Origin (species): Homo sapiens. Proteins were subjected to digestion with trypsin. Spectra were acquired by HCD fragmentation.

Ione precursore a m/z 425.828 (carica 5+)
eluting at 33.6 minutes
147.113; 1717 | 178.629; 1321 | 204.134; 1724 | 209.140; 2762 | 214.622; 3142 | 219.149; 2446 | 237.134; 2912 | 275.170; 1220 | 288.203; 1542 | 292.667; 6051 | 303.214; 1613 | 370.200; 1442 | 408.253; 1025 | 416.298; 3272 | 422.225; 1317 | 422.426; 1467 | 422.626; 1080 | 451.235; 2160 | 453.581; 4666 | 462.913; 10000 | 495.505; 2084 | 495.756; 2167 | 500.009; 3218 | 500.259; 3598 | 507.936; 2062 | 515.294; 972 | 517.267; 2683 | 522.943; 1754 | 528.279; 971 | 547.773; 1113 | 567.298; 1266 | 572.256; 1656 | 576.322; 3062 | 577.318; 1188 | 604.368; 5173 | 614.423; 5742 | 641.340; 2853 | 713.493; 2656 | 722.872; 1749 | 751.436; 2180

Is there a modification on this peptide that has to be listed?
Yes, it has carbamidomethylation on C14.

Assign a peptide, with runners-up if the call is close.
RRDVGPYGIRSEYC[Carbamidomethyl]IRK
Est. probability: 0.99
Runners-up: none

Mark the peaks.
462.913 -> b12^3 | 292.667 -> b5^2 | 416.298 -> y3 | 214.622 -> b3^2 | 641.340 -> y10^2 | 517.267 -> b13^3 | 451.235 -> b8^2 | 722.872 -> y11^2 | 147.113 -> y1 | 303.214 -> y2 | 422.426 -> prec-NH3^5 | 370.200 -> y5^2 | 422.225 -> prec-H2O^5 | 567.298 -> b5-NH3 | 577.318 -> b10-NH3^2 | 547.773 -> y8-NH3^2 | 422.626 -> prec-NH3^5 M+1

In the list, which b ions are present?
b3, b5, b8, b12 and b13.

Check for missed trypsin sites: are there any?
Number missed: 4, directly after R1, R2, R10 and R16.

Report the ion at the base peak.
The peak at m/z 462.913 is b12^3: the first 12 residues (RRDVGPYGIRSE), charge 3+.